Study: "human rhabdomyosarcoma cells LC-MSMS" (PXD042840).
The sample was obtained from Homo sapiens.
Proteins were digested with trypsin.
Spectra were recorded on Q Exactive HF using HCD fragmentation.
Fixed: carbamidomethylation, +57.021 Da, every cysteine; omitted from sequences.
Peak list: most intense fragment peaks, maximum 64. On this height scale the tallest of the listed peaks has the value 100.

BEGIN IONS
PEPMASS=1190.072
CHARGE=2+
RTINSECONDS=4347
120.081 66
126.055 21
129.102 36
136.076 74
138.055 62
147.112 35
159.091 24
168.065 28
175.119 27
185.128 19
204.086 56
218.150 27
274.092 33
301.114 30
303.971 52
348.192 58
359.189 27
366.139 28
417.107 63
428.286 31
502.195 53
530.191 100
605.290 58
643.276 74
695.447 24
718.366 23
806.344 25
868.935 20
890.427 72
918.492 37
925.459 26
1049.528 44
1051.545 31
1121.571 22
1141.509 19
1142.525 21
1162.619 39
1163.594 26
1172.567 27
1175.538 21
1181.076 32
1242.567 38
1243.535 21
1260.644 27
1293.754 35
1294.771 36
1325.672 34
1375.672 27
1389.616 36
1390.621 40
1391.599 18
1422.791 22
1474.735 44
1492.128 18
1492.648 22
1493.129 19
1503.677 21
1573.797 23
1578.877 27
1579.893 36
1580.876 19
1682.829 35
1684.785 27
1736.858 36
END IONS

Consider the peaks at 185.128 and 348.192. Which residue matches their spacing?
gap=163.064; residue=tyrosine (Y); residue mass=163.063

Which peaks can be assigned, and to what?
[(147.112, "y1"), (218.150, "y2"), (605.290, "y6"), (718.366, "y7"), (918.492, "y9"), (1049.528, "y10"), (1162.619, "y11"), (1325.672, "y12"), (1682.829, "y15"), (185.128, "b2"), (348.192, "b3"), (129.102, "y1-H2O"), (1181.076, "p-H2O 2+"), (301.114, "int(DNA)"), (136.076, "imm Y"), (159.091, "imm W")]

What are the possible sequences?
{"ALYYWNNEYIMSLISDNAAK": 0.99}

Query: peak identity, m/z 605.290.
m/z 605.290: y6, the last 6 residues (SDNAAK), charge 1+.

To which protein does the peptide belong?
Serine/threonine-protein phosphatase 2A 56 kDa regulatory subunit gamma isoform (PPP2R5C, Q13362), residues 346 to 365.

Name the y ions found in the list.
y1, y2, y6, y7, y9, y10, y11, y12 and y15.